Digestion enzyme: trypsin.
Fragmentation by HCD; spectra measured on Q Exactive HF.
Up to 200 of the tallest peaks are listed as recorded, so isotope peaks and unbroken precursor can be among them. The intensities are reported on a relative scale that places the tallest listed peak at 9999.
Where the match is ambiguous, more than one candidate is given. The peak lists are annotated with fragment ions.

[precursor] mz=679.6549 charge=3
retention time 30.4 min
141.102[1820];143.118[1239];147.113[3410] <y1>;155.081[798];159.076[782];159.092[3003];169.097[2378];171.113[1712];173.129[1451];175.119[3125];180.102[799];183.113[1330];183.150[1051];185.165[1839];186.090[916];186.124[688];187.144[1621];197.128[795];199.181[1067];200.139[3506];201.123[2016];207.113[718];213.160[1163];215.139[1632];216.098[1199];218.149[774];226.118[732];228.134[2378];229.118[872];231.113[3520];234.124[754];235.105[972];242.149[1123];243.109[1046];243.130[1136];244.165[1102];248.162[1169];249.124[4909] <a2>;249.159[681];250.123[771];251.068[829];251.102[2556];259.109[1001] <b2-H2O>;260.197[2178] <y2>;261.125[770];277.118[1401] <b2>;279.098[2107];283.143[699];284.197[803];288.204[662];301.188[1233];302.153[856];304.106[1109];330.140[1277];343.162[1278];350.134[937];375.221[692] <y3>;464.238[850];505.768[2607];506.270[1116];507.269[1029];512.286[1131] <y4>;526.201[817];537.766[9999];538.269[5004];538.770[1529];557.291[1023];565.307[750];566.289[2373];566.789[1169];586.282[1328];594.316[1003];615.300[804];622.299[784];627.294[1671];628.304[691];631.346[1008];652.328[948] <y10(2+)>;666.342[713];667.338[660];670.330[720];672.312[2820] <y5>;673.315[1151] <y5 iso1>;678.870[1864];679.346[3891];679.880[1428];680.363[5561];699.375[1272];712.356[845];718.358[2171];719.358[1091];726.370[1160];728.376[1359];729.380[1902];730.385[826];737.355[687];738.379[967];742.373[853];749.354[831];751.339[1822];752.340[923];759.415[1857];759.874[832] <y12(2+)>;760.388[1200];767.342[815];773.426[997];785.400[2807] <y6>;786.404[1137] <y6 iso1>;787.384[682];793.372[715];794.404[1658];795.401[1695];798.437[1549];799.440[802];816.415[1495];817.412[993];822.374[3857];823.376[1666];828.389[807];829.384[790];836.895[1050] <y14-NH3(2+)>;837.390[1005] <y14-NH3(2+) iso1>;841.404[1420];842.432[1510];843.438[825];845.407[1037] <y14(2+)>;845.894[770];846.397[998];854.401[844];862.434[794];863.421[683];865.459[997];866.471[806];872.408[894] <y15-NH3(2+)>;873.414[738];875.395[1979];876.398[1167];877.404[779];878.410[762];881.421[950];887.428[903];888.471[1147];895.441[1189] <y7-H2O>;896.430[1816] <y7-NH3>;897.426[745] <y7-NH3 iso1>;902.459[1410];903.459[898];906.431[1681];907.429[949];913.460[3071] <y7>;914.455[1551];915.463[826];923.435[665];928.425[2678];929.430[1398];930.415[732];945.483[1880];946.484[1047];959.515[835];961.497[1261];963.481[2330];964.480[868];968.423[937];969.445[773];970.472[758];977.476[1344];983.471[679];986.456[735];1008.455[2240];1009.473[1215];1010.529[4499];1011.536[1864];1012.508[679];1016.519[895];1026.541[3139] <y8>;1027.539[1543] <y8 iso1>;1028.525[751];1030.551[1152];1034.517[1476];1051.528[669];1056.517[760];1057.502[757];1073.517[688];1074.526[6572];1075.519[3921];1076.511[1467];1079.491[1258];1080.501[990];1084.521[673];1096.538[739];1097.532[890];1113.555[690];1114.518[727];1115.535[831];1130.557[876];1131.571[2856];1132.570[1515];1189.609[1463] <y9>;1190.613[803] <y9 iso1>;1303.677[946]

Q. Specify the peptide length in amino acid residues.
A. Number of residues: 17.

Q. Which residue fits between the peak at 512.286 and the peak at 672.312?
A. The residue matching the gap of 160.026 is cysteine (C) with carbamidomethylation, residue mass 160.031.

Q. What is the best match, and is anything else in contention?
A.
1. EFAGNTNNYLQIC[+57.0215]HDLK (confident, 99%)
Probable second peptide in the scan: GLIPAM[+15.9949]QDEVIR, charge 2, m/z 679.36; its peaks: b2 171.113, y1 175.119, b3 284.197, y2 288.204, y5 631.346, y7 906.431, y8 977.476, y9 1074.526